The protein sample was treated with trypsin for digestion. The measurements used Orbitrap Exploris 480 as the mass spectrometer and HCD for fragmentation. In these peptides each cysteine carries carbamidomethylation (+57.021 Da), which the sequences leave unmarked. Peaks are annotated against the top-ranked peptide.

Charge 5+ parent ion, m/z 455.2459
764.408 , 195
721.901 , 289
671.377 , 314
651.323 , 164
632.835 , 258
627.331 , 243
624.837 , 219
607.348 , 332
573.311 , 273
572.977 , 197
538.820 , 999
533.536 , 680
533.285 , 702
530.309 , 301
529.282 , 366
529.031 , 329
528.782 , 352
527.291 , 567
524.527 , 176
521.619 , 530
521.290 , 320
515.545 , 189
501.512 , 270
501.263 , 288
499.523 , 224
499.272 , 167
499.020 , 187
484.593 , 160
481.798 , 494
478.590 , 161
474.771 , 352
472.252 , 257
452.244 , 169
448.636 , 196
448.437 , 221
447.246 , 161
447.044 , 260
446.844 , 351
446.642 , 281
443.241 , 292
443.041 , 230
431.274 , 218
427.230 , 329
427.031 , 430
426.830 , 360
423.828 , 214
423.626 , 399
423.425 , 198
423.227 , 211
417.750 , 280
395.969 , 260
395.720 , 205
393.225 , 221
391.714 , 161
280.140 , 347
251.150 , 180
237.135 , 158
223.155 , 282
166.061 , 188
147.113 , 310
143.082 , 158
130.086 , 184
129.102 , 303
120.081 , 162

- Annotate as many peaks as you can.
  120.081 (Imm-F), 129.102 (y(1)-H2O), 130.086 (y(1)-NH3), 143.082 (b(1)), 147.113 (y(1)), 280.140 (b(2)), 393.225 (b(3)), 426.830 (y(17)^5+), 427.031 (y(17)^5+ 13C), 427.230 (y(17)^5+ 13C2), 431.274 (y(7)^2+), 481.798 (y(8)^2+), 527.291 (y(13)^3+), 530.309 (y(9)-NH3^2+), 538.820 (y(9)^2+), 572.977 (y(14)^3+), 573.311 (y(14)^3+ 13C), 607.348 (y(10)^2+), 627.331 (y(15)^3+), 671.377 (y(11)^2+), 721.901 (y(12)^2+)

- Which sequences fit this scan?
  (+43.01)-VHIYHHTQHNTFRVVGRK
Probability correct: 0.90